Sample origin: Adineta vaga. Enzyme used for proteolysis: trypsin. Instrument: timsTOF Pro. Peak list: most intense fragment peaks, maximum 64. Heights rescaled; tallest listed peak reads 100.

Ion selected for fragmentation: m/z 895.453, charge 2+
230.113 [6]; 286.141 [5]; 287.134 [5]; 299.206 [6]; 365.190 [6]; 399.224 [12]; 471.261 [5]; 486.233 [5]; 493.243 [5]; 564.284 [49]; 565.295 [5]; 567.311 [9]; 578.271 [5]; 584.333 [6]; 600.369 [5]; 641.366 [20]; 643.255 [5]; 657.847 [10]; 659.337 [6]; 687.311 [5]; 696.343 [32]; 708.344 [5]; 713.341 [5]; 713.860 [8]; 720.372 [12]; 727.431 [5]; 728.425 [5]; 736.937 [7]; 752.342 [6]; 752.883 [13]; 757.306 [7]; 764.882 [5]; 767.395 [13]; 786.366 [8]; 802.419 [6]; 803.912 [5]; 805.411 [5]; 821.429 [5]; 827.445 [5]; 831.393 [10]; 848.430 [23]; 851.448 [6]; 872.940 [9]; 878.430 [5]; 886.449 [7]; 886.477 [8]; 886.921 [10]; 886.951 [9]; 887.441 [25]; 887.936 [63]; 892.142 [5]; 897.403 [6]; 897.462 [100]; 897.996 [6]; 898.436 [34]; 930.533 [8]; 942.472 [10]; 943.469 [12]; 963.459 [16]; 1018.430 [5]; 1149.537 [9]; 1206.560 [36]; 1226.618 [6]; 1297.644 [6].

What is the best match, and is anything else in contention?
GEVIK(+57.02)GWDQGVAQMSK
Posterior probability: 0.90
Runners-up: none

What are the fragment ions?
365.190,y3
493.243,y4
564.284,y5
720.372,y7
848.430,y8
963.459,y9
1149.537,y10
1206.560,y11
696.343,y12 2+
752.883,y13 2+
802.419,y14 2+
286.141,b3
399.224,b4
641.366,b6
827.445,b7
942.472,b8
1226.618,b11
1297.644,b12
831.393,y8-NH3
567.311,b5-NH3
886.449,parent-H2O 2+
886.951,parent-H2O 2+ isotope
943.469,b8 isotope

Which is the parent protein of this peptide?
peptidylprolyl isomerase (EDS130_LOCUS12580, A0A814DKK4, Adineta ricciae), residues 55 to 70; the same sequence is also encoded elsewhere (other genes: 5).

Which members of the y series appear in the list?
y3, y4, y5, y7, y8, y9, y10, y11, y12, y13 and y14.

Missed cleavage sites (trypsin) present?
No missed cleavages.